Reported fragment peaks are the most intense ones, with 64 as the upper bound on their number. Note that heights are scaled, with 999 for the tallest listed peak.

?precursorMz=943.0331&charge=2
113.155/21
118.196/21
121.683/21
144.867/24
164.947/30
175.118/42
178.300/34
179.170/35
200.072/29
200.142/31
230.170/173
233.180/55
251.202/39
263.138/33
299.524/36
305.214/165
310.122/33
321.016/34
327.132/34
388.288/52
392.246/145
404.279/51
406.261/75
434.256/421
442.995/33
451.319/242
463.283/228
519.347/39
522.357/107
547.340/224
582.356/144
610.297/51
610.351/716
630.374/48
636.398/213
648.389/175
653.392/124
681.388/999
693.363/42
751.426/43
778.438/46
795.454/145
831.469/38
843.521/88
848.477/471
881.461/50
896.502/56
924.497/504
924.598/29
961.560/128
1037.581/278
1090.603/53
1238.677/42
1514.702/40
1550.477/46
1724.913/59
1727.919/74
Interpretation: [TMTpro]-ELTFELPDNAK[TMTpro]
Assignment confidence: low
Competing matches: [TMTpro]-EITFELPDNAK[TMTpro] [low]
The I/L forms fit the peaks equally well.
Matched peaks (first sequence): 451.319 y(1) | 522.357 y(2) | 636.398 y(3) | 751.426 y(4) | 848.477 y(5) | 961.560 y(6) | 1090.603 y(7) | 434.256 b(1) | 547.340 b(2) | 648.389 b(3) | 795.454 b(4) | 924.497 b(5) | 1037.581 b(6) | 630.374 b(3)-H2O | 406.261 a(1) | 519.347 a(2) | 896.502 a(5) | 327.132 internal PDN | 305.214 tag ion

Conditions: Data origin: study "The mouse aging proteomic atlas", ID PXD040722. In terms of species, the sample is from Mus musculus. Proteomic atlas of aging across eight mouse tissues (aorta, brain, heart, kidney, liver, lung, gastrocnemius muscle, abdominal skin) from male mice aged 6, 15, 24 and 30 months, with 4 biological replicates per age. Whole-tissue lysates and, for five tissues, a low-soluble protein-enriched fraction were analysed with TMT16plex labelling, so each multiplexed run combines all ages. Sample details: strain: C57BL/6J; genotype: wild type; mixed in run: ages 6, 15, 24 and 30 months. Proteins were subjected to digestion with trypsin. Analysis was carried out on Orbitrap Fusion Lumos.